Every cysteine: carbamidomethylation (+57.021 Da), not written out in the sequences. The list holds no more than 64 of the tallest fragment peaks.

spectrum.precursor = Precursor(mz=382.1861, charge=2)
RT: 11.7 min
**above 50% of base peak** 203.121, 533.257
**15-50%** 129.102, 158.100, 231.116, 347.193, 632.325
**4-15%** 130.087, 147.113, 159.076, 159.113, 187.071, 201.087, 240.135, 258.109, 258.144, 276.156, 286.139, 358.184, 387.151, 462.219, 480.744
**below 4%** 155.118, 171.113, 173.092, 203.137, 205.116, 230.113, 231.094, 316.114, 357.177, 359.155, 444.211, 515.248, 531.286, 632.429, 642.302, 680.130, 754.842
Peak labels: y1-H2O (129.102), y1-NH3 (130.087), y1 (147.113), AD-CO internal (159.076), VA internal (171.113), AE-CO internal (173.092), AD internal (187.071), AE internal (201.087), a2 (203.121), b2 (231.116), ADA internal (258.109), y2-H2O (258.144), y2 (276.156), VAD internal (286.139), DAE internal (316.114), y3 (347.193), VADA internal (357.177), ADAE internal (387.151), y4-H2O (444.211), y4 (462.219), y5-H2O (515.248), y5 (533.257), y6 (632.325)
Top candidate: MVADAEK
Confidence: high
Competing matches: none in contention
Monoisotopic mass: 762.3582 Da
Mass error: -0.7 ppm
Explained intensity: 84%
Backbone bonds with an ion: 6 of 6
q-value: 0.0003
Species: Dictyostelium discoideum
Stretches of unproven order: none

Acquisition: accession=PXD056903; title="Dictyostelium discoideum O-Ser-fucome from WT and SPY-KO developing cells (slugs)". Organism of origin: Dictyostelium discoideum. Experimental condition: strain: AX3; genotype: wild type; treatment: immunoprecipitation with anti-O-Ser-fucose antibody; extract: anti-FOS immunoprecipitate. enzyme=trypsin. The measurements used Q Exactive Plus as the mass spectrometer and HCD for fragmentation.